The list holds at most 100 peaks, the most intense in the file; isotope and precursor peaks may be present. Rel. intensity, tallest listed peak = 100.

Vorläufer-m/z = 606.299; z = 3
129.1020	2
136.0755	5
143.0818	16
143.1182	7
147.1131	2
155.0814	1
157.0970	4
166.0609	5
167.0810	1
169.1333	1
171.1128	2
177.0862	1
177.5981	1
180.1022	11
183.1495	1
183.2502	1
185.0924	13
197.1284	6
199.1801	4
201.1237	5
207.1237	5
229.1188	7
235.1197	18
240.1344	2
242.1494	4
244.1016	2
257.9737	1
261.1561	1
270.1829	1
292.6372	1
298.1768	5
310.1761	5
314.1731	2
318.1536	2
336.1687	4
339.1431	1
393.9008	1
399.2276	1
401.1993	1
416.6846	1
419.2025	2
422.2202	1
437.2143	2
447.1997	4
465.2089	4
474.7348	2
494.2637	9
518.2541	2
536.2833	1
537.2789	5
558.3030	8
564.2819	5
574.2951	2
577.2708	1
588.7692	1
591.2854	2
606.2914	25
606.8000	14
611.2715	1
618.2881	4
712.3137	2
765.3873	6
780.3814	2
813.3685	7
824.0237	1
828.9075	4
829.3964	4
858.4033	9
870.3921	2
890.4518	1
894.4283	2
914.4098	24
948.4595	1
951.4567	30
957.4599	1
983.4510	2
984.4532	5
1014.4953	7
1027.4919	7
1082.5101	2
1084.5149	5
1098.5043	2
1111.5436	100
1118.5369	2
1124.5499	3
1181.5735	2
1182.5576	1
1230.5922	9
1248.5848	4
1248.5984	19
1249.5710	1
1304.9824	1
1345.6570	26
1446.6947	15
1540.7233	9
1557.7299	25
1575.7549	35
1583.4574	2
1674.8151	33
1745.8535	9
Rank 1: AAVETPHPGVSYNPSYK
Match confidence: confident
Mods: none
Monoisotopic mass: 1815.8792 Da
Intensity explained: 62%
Cleavages seen: 13 of 16
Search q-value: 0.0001
From protein: Ribosome biogenesis protein NOP53 (LOC113499231, A0A7E5W4J8)
Observed mass: 1815.875 Da
Fragment annotation: {"147.1131": "y(1)", "310.1761": "y(2)", "494.2637": "y(4)", "858.4033": "y(7)", "957.4599": "y(8)", "1014.4953": "y(9)", "1111.5436": "y(10)", "1248.5984": "y(11)", "1345.6570": "y(12)", "1446.6947": "y(13)", "1575.7549": "y(14)", "1674.8151": "y(15)", "1745.8535": "y(16)", "143.0818": "b(2)", "242.1494": "b(3)", "129.1020": "y(1)-H2O", "591.2854": "y(5)-NH3", "1230.5922": "y(11)-H2O", "1557.7299": "y(14)-H2O", "828.9075": "y(15)-H2O^2", "829.3964": "y(15)-NH3^2", "143.1182": "AV-CO internal", "155.0814": "PG internal", "157.0970": "GV internal", "167.0810": "PS-H2O internal", "171.1128": "AV internal", "185.0924": "PS internal", "201.1237": "VE-CO internal", "207.1237": "PH-CO internal", "229.1188": "VE internal", "235.1197": "PH internal", "336.1687": "TPH internal", "465.2089": "ETPH internal", "618.2881": "PGVSYN internal", "136.0755": "imm. Y"}

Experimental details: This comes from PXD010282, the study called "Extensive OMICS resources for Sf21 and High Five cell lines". The study's record names Spodoptera frugiperda and Trichoplusia ni. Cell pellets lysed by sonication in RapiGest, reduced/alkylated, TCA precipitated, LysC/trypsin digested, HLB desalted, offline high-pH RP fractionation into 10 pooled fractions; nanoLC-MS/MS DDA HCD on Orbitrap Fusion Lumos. Sample conditions: strain: High Five; material: cells; extract: tryptic peptides, high pH reversed-phase prefractionated; method: MaxQuant Andromeda peak list, HCD FTMS. Protease for the digest: trypsin. Fragments with a clear isotope pattern were recalculated as singly charged ions.